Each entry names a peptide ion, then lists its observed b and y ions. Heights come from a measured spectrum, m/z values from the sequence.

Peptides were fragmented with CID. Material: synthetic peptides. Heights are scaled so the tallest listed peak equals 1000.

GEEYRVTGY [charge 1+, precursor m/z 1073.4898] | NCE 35
316.114 (11) <b(3)>
340.150 (4) <y(3)>
439.219 (8) <y(4)>
479.177 (19) <b(4)>
595.320 (102) <y(5)>
635.278 (159) <b(5)>
734.347 (37) <b(6)>
758.383 (1000) <y(6)>
835.394 (25) <b(7)>
887.426 (519) <y(7)>
892.416 (103) <b(8)>
1016.468 (7) <y(8)>

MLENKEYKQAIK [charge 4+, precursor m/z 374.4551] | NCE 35
147.113 (12) <y(1)>
166.121 (1) <y(3)^2+>
196.467 (1) <y(5)^3+>
230.150 (9) <y(4)^2+>
245.132 (29) <b(2)>
260.197 (5) <y(2)>
294.197 (4) <y(5)^2+>
308.660 (2) <b(5)^2+>
331.234 (16) <y(3)>
346.176 (9) <b(8)^3+>
374.174 (1) <b(3)>
374.549 (1) <y(9)^3+>
388.862 (2) <b(9)^3+>
417.563 (156) <y(10)^3+>
440.250 (12) <y(7)^2+>
450.236 (57) <b(11)^3+>
454.713 (6) <b(7)^2+>
455.258 (1000) <y(11)^3+>
459.293 (25) <y(4)>
488.217 (9) <b(4)>
504.298 (8) <y(8)^2+>
518.760 (11) <b(8)^2+>
561.319 (36) <y(9)^2+>
582.790 (1) <b(9)^2+>
587.388 (4) <y(5)>
616.312 (4) <b(5)>
618.308 (11) <b(10)^2+>
625.841 (14) <y(10)^2+>
674.850 (1) <b(11)^2+>
682.383 (1) <y(11)^2+>
745.355 (1) <b(6)>
750.451 (1) <y(6)>
879.493 (1) <y(7)>
908.418 (2) <b(7)>

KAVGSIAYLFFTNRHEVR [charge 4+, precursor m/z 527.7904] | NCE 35
175.119 (60) <y(1)>
200.139 (10) <b(2)>
202.119 (8) <y(3)^2+>
222.134 (3) <b(5)^2+>
274.187 (57) <y(2)>
299.208 (16) <b(3)>
304.498 (14) <y(7)^3+>
314.195 (26) <b(7)^2+>
353.521 (29) <y(8)^3+>
356.229 (17) <b(4)>
395.727 (56) <b(8)^2+>
402.544 (117) <y(9)^3+>
403.230 (50) <y(3)>
405.720 (40) <y(6)^2+>
440.239 (154) <y(10)^3+>
443.261 (74) <b(5)>
452.269 (60) <b(9)^2+>
456.244 (153) <y(7)^2+>
494.593 (199) <y(11)^3+>
518.272 (482) <y(12)^3+>
525.803 (1) <b(10)^2+>
529.778 (2) <y(8)^2+>
540.289 (54) <y(4)>
556.345 (143) <b(6)>
569.311 (76) <b(15)^3+>
584.978 (77) <y(14)^3+>
599.337 (42) <b(11)^2+>
603.312 (1000) <y(9)^2+>
612.325 (122) <b(16)^3+>
627.382 (220) <b(7)>
637.008 (79) <y(16)^3+>
645.348 (42) <b(17)^3+>
659.854 (311) <y(10)^2+>
660.687 (415) <y(17)^3+>
696.390 (24) <y(5)>
741.386 (334) <y(11)^2+>
776.905 (155) <y(12)^2+>
790.446 (152) <b(8)>
810.433 (11) <y(6)>
833.447 (22) <y(13)^2+>
853.462 (16) <b(15)^2+>
876.963 (11) <y(14)^2+>
903.530 (49) <b(9)>
905.473 (110) <y(15)^2+>
911.481 (6) <y(7)>
917.984 (5) <b(16)^2+>
967.518 (4) <b(17)^2+>
990.526 (2) <y(17)^2+>
1050.598 (6) <b(10)>
1058.549 (1) <y(8)>
1318.702 (1) <y(10)>

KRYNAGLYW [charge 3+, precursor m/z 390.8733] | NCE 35
143.105 (1) <b(2)^2+>
205.097 (153) <y(1)>
281.658 (1) <b(4)^2+>
285.203 (2) <b(2)>
317.177 (1) <b(5)^2+>
368.160 (16) <y(2)>
402.230 (32) <b(7)^2+>
448.267 (2) <b(3)>
481.245 (1) <y(3)>
483.761 (1000) <b(8)^2+>
521.759 (31) <y(8)^2+>
538.266 (1) <y(4)>
562.310 (1) <b(4)>
609.303 (1) <y(5)>
633.347 (1) <b(5)>
690.368 (1) <b(6)>
803.452 (1) <b(7)>

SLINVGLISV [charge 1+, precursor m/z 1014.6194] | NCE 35
428.250 (4) <b(4)>
488.308 (11) <y(5)>
527.319 (93) <b(5)>
584.340 (74) <b(6)>
587.376 (74) <y(6)>
697.424 (350) <b(7)>
701.419 (78) <y(7)>
810.508 (1000) <b(8)>
814.503 (54) <y(8)>
897.540 (440) <b(9)>
927.587 (8) <y(9)>

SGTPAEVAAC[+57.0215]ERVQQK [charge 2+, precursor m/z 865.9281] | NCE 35
275.171 (16) <y(2)>
343.161 (6) <b(4)>
403.230 (25) <y(3)>
414.198 (16) <b(5)>
502.298 (35) <y(4)>
543.241 (32) <b(6)>
545.277 (8) <y(9)^2+>
615.283 (10) <b(12)^2+>
642.309 (42) <b(7)>
658.399 (165) <y(5)>
659.333 (110) <y(11)^2+>
713.346 (50) <b(8)>
728.846 (10) <b(14)^2+>
743.378 (1000) <y(13)^2+>
784.384 (107) <b(9)>
787.442 (76) <y(6)>
792.875 (89) <b(15)^2+>
822.412 (191) <y(15)^2+>
944.414 (45) <b(10)>
947.473 (193) <y(7)>
1018.510 (315) <y(8)>
1073.457 (59) <b(11)>
1089.547 (474) <y(9)>
1188.615 (249) <y(10)>
1229.558 (69) <b(12)>
1317.658 (59) <y(11)>
1328.626 (121) <b(13)>
1388.695 (25) <y(12)>
1456.685 (123) <b(14)>
1485.748 (49) <y(13)>
1584.744 (30) <b(15)>
1586.796 (9) <y(14)>

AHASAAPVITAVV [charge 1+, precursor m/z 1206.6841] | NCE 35
367.172 (1) <b(4)>
389.239 (1) <y(4)>
438.210 (18) <b(5)>
502.324 (1) <y(5)>
509.247 (96) <b(6)>
601.392 (1) <y(6)>
606.299 (14) <b(7)>
698.445 (92) <y(7)>
705.368 (86) <b(8)>
769.482 (18) <y(8)>
818.452 (228) <b(9)>
840.519 (2) <y(9)>
919.500 (139) <b(10)>
927.551 (3) <y(10)>
990.537 (371) <b(11)>
998.588 (7) <y(11)>
1089.605 (1000) <b(12)>
1135.647 (10) <y(12)>

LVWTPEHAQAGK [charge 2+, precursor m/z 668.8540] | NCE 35
204.134 (9) <y(2)>
213.160 (59) <b(2)>
275.171 (64) <y(3)>
399.239 (66) <b(3)>
403.230 (27) <y(4)>
419.214 (188) <y(8)^2+>
432.224 (18) <b(7)^2+>
469.738 (40) <y(9)^2+>
474.267 (107) <y(5)>
500.287 (279) <b(4)>
531.772 (46) <b(9)^2+>
562.778 (592) <y(10)^2+>
567.291 (99) <b(10)^2+>
595.801 (69) <b(11)^2+>
611.326 (126) <y(6)>
612.312 (118) <y(11)^2+>
740.369 (48) <y(7)>
837.421 (1000) <y(8)>
863.441 (31) <b(7)>
938.469 (337) <y(9)>
1062.537 (89) <b(9)>
1124.548 (257) <y(10)>
1133.574 (56) <b(10)>
1190.595 (67) <b(11)>
1223.617 (9) <y(11)>

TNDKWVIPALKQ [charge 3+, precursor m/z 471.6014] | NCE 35
147.076 (26) <y(1)>
216.098 (6) <b(2)>
230.114 (1) <b(4)^2+>
230.150 (1) <y(4)^2+>
275.171 (8) <y(2)>
278.676 (695) <y(5)^2+>
323.153 (2) <b(5)^2+>
331.125 (3) <b(3)>
335.218 (49) <y(6)^2+>
372.687 (51) <b(6)^2+>
388.255 (24) <y(3)>
429.229 (854) <b(7)^2+>
459.220 (72) <b(4)>
459.293 (72) <y(4)>
477.756 (8) <b(8)^2+>
477.792 (8) <y(8)^2+>
513.274 (13) <b(9)^2+>
541.840 (3) <y(9)^2+>
556.345 (1000) <y(5)>
569.816 (15) <b(10)^2+>
599.353 (24) <y(10)^2+>
633.864 (88) <b(11)^2+>
645.299 (5) <b(5)>
656.375 (3) <y(11)^2+>
669.429 (19) <y(6)>
744.367 (223) <b(6)>
768.498 (1) <y(7)>
857.452 (249) <b(7)>
1025.542 (1) <b(9)>
1138.625 (1) <b(10)>

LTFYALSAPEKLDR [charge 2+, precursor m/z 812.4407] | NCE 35
290.146 (37) <y(2)>
362.207 (29) <b(3)>
403.230 (56) <y(3)>
458.248 (134) <y(8)^2+>
525.271 (41) <b(4)>
531.325 (148) <y(4)>
550.309 (76) <y(10)^2+>
596.308 (133) <b(5)>
611.329 (36) <b(11)^2+>
631.841 (99) <y(11)^2+>
660.367 (73) <y(5)>
705.375 (382) <y(12)^2+>
709.392 (100) <b(6)>
725.385 (63) <b(13)^2+>
757.420 (1000) <y(6)>
796.424 (209) <b(7)>
828.457 (487) <y(7)>
867.461 (69) <b(8)>
915.489 (967) <y(8)>
964.514 (9) <b(9)>
1028.573 (479) <y(9)>
1093.556 (36) <b(10)>
1099.611 (294) <y(10)>
1221.651 (27) <b(11)>
1262.674 (41) <y(11)>
1334.735 (45) <b(12)>
1409.742 (61) <y(12)>
1449.762 (160) <b(13)>

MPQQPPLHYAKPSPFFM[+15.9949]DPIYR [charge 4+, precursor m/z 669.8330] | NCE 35
226.137 (51) <y(3)^2+>
229.101 (18) <b(2)>
274.663 (69) <y(4)^2+>
332.177 (13) <y(5)^2+>
338.182 (49) <y(2)>
357.159 (47) <b(3)>
405.694 (31) <y(6)^2+>
451.266 (81) <y(3)>
463.576 (6) <b(12)^3+>
465.237 (192) <b(8)^2+>
479.229 (40) <y(7)^2+>
485.218 (146) <b(4)>
492.587 (26) <b(13)^3+>
505.255 (28) <y(12)^3+>
528.934 (21) <y(13)^3+>
546.768 (53) <b(9)^2+>
548.319 (1000) <y(4)>
552.763 (10) <y(8)^2+>
573.961 (169) <b(15)^3+>
582.270 (71) <b(5)>
582.287 (71) <b(10)^2+>
583.289 (41) <y(14)^3+>
601.289 (204) <y(9)^2+>
622.984 (234) <b(16)^3+>
628.975 (137) <y(15)^3+>
646.334 (131) <b(11)^2+>
663.346 (156) <y(5)>
679.323 (7) <b(6)>
693.332 (41) <y(11)^2+>
694.861 (53) <b(12)^2+>
699.021 (68) <y(17)^3+>
710.338 (691) <b(18)^3+>
731.371 (713) <y(18)^3+>
738.377 (92) <b(13)^2+>
757.379 (44) <y(12)^2+>
774.058 (76) <y(19)^3+>
780.383 (49) <b(20)^3+>
786.903 (11) <b(14)^2+>
792.407 (188) <b(7)>
792.898 (188) <y(13)^2+>
810.381 (260) <y(6)>
816.744 (340) <y(20)^3+>
834.738 (35) <b(21)^3+>
860.437 (134) <b(15)^2+>
874.429 (357) <y(14)^2+>
929.466 (26) <b(8)>
933.972 (47) <b(16)^2+>
942.959 (130) <y(15)^2+>
957.450 (125) <y(7)>
999.501 (209) <y(16)^2+>
1007.489 (33) <b(17)^2+>
1048.027 (19) <y(17)^2+>
1065.003 (86) <b(18)^2+>
1092.530 (10) <b(9)>
1096.553 (274) <y(18)^2+>
1104.518 (45) <y(8)>
1113.529 (44) <b(19)^2+>
1160.583 (60) <y(19)^2+>
1163.567 (15) <b(10)>
1170.071 (2) <b(20)^2+>
1201.571 (30) <y(9)>
1224.612 (1) <y(20)^2+>
1251.603 (1) <b(21)^2+>
1288.603 (3) <y(10)>
1291.662 (3) <b(11)>
1385.656 (42) <y(11)>
1388.714 (3) <b(12)>

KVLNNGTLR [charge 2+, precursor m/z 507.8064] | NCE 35
175.119 (59) <y(1)>
228.152 (63) <b(4)^2+>
228.171 (63) <b(2)>
285.174 (5) <b(5)^2+>
288.203 (17) <y(2)>
337.683 (6) <y(6)^2+>
341.255 (57) <b(3)>
364.208 (7) <b(7)^2+>
389.251 (29) <y(3)>
394.225 (14) <y(7)^2+>
420.751 (31) <b(8)^2+>
443.759 (39) <y(8)^2+>
446.272 (84) <y(4)>
455.298 (29) <b(4)>
560.315 (110) <y(5)>
569.341 (14) <b(5)>
626.362 (12) <b(6)>
674.358 (290) <y(6)>
727.410 (35) <b(7)>
787.442 (1000) <y(7)>
840.494 (80) <b(8)>
886.510 (606) <y(8)>